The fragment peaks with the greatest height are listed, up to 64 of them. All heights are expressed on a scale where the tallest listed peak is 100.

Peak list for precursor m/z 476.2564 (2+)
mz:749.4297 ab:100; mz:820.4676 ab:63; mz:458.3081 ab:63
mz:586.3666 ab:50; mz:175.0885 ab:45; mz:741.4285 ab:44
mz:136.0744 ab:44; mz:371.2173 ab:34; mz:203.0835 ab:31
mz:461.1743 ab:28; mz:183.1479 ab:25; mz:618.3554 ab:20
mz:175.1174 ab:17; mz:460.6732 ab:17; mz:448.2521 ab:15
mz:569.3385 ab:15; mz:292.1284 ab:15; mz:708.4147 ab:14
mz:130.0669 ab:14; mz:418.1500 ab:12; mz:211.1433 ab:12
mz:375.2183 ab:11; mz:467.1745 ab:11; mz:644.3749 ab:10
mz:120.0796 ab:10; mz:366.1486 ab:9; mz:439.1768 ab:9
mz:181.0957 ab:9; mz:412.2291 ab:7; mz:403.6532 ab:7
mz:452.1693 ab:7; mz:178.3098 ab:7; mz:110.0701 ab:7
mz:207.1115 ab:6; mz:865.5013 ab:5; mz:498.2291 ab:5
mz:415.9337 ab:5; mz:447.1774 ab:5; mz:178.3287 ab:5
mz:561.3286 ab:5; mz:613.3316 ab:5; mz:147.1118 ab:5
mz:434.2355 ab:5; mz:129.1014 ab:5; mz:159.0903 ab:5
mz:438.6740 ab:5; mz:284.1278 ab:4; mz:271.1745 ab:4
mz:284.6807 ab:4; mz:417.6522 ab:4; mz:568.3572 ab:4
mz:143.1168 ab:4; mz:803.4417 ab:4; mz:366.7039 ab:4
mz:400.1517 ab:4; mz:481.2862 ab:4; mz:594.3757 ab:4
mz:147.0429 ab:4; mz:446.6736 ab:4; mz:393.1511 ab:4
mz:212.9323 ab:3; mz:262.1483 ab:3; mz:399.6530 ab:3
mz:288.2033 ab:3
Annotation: 175.1174 (y1) | 288.2033 (y2) | 458.3081 (y4) | 586.3666 (y5) | 749.4297 (y6) | 375.2183 (y6++) | 820.4676 (y7) | 203.0835 (b2) | 366.1486 (b3) | 271.1745 (y2-NH3) | 569.3385 (y5-NH3) | 366.7039 (y6-NH3++) | 803.4417 (y7-NH3) | 175.0885 (a2) | 292.1284 (YQ internal) | 136.0744 (immonium Y)
Peptide matches:
1. MAYQGLLR - 0.99
PTMs: none | Elemental formula: C42H70N12O11S | Monoisotopic mass: 950.5008 Da | Bond coverage: 6 of 7 | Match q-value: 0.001 | Measured neutral mass: 950.498 Da | Specificity: one end was not made by the enzyme

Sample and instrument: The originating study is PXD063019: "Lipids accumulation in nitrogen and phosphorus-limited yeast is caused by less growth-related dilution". The study covers Yarrowia lipolytica and Rhodotorula toruloides. The sample: strain: IFO0880; material: cells; method: label-free data-dependent acquisition, Orbitrap Fusion Lumos. The digestion used trypsin. The data were collected using HCD fragmentation.